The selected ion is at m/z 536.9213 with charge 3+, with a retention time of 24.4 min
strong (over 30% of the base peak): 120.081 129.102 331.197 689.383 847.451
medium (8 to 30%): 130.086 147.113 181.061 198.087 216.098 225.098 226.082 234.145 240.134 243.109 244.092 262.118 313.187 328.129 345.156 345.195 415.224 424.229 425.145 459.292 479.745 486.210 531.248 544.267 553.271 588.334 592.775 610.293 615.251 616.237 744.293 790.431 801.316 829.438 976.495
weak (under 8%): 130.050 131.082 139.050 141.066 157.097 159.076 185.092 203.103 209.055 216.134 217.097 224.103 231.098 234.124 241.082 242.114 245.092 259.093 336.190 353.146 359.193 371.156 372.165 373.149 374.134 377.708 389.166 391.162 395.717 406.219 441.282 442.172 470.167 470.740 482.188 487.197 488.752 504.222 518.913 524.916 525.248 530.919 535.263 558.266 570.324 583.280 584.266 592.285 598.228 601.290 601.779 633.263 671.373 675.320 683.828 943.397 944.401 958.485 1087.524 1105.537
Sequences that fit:
1) QNFNEEGTTEKPSK: 0.99
Chemical formula: C67H105N19O27 | Intensity explained: 80% | Backbone bonds with an ion: 12 of 13 | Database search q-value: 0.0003 | Observed mass: 1607.742 Da
Fragment assignments:
Imm-F 120.081
y1-H2O 129.102
y1-NH3 130.086
GT-CO internal 131.082
GT-H2O internal 141.066
y1 147.113
y3-H2O++ 157.097
GT internal 159.076
PS internal 185.092
TT internal 203.103
NE-CO internal 216.098
y2-H2O 216.134
b2-H2O 225.098
b2-NH3 226.082
TE internal 231.098
NF-CO internal 234.124
y2 234.145
EE-H2O internal 241.082
b2 243.109
NE internal 244.092
EE internal 259.093
NF internal 262.118
y3-H2O 313.187
y3 331.197
y6-H2O++ 336.190
y6++ 345.195
TEK internal 359.193
b3-H2O 372.165
b3-NH3 373.149
EGTT internal 389.166
FNE internal 391.162
y7++ 395.717
y8-H2O++ 415.224
y8++ 424.229
y4-H2O 441.282
y4 459.292
y9-H2O++ 479.745
b4-H2O 486.210
b4-NH3 487.197
y9++ 488.752
b4 504.222
precursor-H2O+++ 530.919
precursor-NH3+++ 531.248
y10-H2O++ 544.267
y10++ 553.271
y5-H2O 570.324
y5 588.334
y11-H2O++ 601.290
y11-NH3++ 601.779
y11++ 610.293
b5-H2O 615.251
b5-NH3 616.237
b5 633.263
y6-H2O 671.373
y12-NH3++ 675.320
y12++ 683.828
y6 689.383
b6-H2O 744.293
y7 790.431
b7-H2O 801.316
y8-H2O 829.438
y8 847.451
y9-H2O 958.485
y9 976.495
y10-H2O 1087.524
y10 1105.537

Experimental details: Digestion: trypsin. Instrument and fragmentation method: Orbitrap Exploris 480, HCD.